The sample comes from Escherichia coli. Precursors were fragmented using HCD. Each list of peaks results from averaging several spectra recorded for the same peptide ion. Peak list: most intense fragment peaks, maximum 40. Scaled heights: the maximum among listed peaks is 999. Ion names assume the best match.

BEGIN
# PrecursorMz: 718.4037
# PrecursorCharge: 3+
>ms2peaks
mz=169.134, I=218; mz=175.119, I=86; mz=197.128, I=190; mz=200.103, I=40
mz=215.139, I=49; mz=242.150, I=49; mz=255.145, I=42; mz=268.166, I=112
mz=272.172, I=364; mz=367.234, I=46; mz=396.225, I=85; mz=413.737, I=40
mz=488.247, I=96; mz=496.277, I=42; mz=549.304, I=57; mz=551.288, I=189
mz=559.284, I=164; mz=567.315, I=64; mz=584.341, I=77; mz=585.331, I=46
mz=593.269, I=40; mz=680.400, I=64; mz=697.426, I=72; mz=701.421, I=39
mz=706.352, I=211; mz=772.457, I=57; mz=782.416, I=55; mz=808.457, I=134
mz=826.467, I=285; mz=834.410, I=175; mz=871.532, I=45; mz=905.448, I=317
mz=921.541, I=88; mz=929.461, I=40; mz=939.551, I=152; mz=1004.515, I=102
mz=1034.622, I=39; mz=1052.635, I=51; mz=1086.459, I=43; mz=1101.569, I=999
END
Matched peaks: y1 at 175.119 | y2 at 272.172 | y4 at 488.247 | y5 at 559.284 | y6 at 706.352 | y7 at 834.410 | y8 at 905.448 | y9 at 1004.515 | y10 at 1101.569 | y10^2 at 551.288 | b2 at 242.150 | b6 at 584.341 | b7 at 697.426 | b8 at 826.467 | b9 at 939.551 | b10 at 1052.635 | y2-NH3 at 255.145 | b5-NH3 at 496.277 | b6-NH3 at 567.315 | b7-NH3 at 680.400 | b8-H2O at 808.457 | b9-H2O at 921.541 | b10-H2O at 1034.622 | internal-PV-CO at 169.134 | internal-PV at 197.128 | internal-AQ at 200.103 | internal-IT at 215.139 | internal-PVA at 268.166 | internal-PVAQ at 396.225
Hits:
* QLGITALELLPVAQFASEPR, secure, 99%
Formula: C98H161N25O29; Protein match: Glycogen debranching enzyme (glgX, P15067); Position in protein: 190-209; Species: Escherichia coli